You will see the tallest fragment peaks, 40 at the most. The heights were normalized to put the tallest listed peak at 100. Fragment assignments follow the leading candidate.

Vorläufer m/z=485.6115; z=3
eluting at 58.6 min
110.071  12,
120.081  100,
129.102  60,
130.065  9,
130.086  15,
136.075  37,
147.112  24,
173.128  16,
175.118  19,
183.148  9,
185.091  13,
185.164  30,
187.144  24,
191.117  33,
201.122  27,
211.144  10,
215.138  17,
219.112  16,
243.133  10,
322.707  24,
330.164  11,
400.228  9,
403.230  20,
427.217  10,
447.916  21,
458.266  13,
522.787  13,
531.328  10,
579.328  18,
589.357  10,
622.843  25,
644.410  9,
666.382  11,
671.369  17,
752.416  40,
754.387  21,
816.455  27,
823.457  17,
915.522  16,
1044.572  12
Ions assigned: 175.118 is y1+, 403.230 is y3+, 531.328 is y4+, 644.410 is y5+, 322.707 is y5++, 816.455 is y7+, 915.522 is y8+, 458.266 is y8++, 1044.572 is y9+, 522.787 is y9++, 579.328 is y10++, 622.843 is y11++, 671.369 is y12++, 447.916 is y12+++, 211.144 is b2+, 183.148 is a2+, 330.164 is internal SLE, 427.217 is internal PSLE
Candidate peptides: {"IPSLEVGDLKVER": "near certain, 99%"}
Molecular formula: C64H111N17O21
Monoisotopic mass: 1453.8140 Da

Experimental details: Source organism: Nasonia vitripennis. enzyme=trypsin. Instrument: Q Exactive HF.